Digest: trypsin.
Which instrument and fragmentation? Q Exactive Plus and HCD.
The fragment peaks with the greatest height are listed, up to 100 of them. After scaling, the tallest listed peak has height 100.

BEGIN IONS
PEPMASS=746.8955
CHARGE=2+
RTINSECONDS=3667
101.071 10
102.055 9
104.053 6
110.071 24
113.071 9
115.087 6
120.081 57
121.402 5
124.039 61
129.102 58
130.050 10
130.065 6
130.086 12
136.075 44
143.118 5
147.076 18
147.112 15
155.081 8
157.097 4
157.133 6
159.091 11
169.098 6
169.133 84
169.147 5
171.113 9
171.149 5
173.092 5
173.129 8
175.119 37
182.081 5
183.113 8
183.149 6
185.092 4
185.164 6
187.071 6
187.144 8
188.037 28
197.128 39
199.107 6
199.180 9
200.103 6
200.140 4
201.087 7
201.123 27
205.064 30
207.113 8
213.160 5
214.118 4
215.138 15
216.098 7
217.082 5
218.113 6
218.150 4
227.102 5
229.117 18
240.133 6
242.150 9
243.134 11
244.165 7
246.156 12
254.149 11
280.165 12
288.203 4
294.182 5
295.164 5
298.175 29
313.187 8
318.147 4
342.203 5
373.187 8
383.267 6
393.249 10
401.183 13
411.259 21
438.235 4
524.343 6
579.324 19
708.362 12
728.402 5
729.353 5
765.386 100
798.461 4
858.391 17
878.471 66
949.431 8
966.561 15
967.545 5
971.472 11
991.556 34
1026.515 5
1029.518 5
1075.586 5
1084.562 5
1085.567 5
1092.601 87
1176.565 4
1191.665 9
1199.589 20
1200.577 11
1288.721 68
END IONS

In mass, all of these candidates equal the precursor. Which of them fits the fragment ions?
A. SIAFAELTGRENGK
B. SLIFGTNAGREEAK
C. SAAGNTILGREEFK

The answer is SAAGNTILGREEFK, option C. The matched b and y ions number 2 for A, 3 for B and 10 for C.

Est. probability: 0.98
Fragment matches:
147.112,y1
294.182,y2
708.362,y5
765.386,y6
878.471,y7
991.556,y8
1092.601,y9
401.183,b5
728.402,b8
1199.589,b12
129.102,y1-H2O
130.086,y1-NH3
1075.586,y9-NH3
200.103,internal AAG
102.055,E immonium
120.081,F immonium